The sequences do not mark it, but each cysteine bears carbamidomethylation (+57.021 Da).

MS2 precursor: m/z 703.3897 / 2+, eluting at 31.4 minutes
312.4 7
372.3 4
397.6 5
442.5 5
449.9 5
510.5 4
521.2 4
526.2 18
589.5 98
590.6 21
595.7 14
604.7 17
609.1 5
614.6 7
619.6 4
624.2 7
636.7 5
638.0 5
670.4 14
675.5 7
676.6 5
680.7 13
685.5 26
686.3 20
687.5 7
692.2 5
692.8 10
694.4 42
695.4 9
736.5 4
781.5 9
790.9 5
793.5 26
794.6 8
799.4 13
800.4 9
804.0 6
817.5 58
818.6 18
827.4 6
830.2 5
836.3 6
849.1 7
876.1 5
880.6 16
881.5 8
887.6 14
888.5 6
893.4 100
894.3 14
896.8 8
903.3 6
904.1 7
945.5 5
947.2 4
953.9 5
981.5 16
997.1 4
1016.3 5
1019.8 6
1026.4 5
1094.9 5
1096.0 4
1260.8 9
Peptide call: VVLLTSGM[+15.9949]PPFTK
Confidence in the match: confident, 99%
PTMs: oxidation on M8
Chemical formula: C65H108N14O18S
Monoisotopic mass: 1404.7687 Da
Matched intensity: 46%
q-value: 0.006
Neutral mass: 1404.765 Da
Order not shown by the fragments: P9-K13
Ion assignments: 526.2 (b5), 589.5 (y5), 590.6 (y5 iso1), 604.7 (y11^2), 670.4 (b7), 694.4 (precursor-H2O^2), 736.5 (y6), 793.5 (y7), 794.6 (y7 iso1), 799.4 (b8-H2O), 817.5 (b8), 818.6 (b8 iso1), 880.6 (y8), 881.5 (y8 iso1), 981.5 (y9)

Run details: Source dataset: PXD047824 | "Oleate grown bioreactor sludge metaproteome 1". Recorded for this sample: organism: bioreactor sludge microbial community; material: anaerobic bioreactor sludge; treatment: oleate (C18:1); medium: oleate; extract: SDS-PAGE gel fraction, trypsin digest; method: nanoLC-MS/MS, LTQ-Orbitrap. Digest: trypsin. Ions fragmented via CID. Low-resolution MS/MS; allow 0.5 m/z on fragment masses.